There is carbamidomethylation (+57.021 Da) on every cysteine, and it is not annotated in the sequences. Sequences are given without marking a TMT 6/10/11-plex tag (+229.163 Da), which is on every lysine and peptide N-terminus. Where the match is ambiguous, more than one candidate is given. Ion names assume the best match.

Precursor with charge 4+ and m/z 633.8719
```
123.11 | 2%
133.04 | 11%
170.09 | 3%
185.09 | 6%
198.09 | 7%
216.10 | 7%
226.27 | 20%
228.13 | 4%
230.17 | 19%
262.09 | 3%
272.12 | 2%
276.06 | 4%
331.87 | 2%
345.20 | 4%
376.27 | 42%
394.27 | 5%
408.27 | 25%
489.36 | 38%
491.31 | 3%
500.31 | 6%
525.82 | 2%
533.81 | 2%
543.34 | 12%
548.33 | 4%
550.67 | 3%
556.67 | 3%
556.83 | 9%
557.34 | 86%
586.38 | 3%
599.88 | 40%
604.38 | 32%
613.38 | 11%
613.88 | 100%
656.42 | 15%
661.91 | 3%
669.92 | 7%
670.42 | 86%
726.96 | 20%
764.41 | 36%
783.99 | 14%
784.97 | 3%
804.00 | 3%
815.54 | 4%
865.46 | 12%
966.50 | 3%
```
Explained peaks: 613.88: b7^2, 557.34: b6^2, 670.42: b8^2, 376.27: y1, 489.36: y2, 764.41: y4, 604.38: y3, 408.27: b3^2, 726.96: b9^2, 230.17: cleaved tag, 783.99: b10^2, 865.46: y5, 133.04: imm C(cam), 198.09: int NT-H2O, 216.10: int NT, 500.31: b5^2, 185.09: int PS, 815.54: b3, 548.33: b6-H2O^2, 345.20: b1, 228.13: int NL, 276.06: int CD, 661.91: b8-NH3^2, 491.31: b5-H2O^2, 586.38: y3-H2O, 966.50: y6, 262.09: int TC
Sequence: DLKPSNLLLNTTCDLK (confidence 50%) / DLKPSNLLINTTCDLK (confidence 50%)
I/L variants: identical fragment masses.

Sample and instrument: The sample material stems from Homo sapiens. The protease here was trypsin. Recorded with HCD fragmentation (instrument: Orbitrap Fusion).